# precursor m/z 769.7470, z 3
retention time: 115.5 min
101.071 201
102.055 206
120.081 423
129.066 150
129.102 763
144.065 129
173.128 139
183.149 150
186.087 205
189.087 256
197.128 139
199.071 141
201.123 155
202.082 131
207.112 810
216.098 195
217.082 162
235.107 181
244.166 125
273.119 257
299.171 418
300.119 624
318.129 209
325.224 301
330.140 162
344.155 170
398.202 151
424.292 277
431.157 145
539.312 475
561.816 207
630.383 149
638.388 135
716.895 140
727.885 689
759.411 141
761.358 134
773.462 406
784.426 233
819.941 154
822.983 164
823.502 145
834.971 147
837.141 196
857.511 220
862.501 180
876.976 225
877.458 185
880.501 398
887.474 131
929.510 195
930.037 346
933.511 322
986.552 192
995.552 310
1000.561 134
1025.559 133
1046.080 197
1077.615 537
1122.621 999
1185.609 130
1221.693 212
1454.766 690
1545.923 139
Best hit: DTTMVDVPVKVPYSILMSLAK
Estimated confidence: almost certain
Molecular formula: C104H175N23O31S2
Intensity explained: 42%
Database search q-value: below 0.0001
Order not fixed by the main ion series: D1-T2, P8-K10, S14-K21
Peak assignments:
| m/z | ion |
|---|---|
| 1122.621 | y10+ |
| 129.102 | y1-H2O+ |
| 300.119 | b3-H2O+ |
| 773.462 | y14++ |
| 880.501 | y16++ |
| 930.037 | y17++ |
| 995.552 | y18++ |
| 325.224 | PVK internal |
| 424.292 | VPVK internal |
| 189.087 | a2+ |
| 1221.693 | y11+ |
| 318.129 | b3+ |
| 561.816 | y10++ |
| 1046.080 | y19++ |
| 986.552 | y18-H2O++ |
| 862.501 | y8+ |
| 822.983 | y15++ |
| 217.082 | b2+ |
| 201.123 | y2-NH3+ |
| 431.157 | b4-H2O+ |
| 199.071 | b2-H2O+ |
| 1545.923 | y14+ |
| 1025.559 | y9+ |
| 1185.609 | b11+ |

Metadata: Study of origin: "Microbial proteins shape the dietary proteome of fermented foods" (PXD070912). For digestion, trypsin was used. The peptide ions were fragmented by HCD; the mass spectrometer was Orbitrap Exploris 480.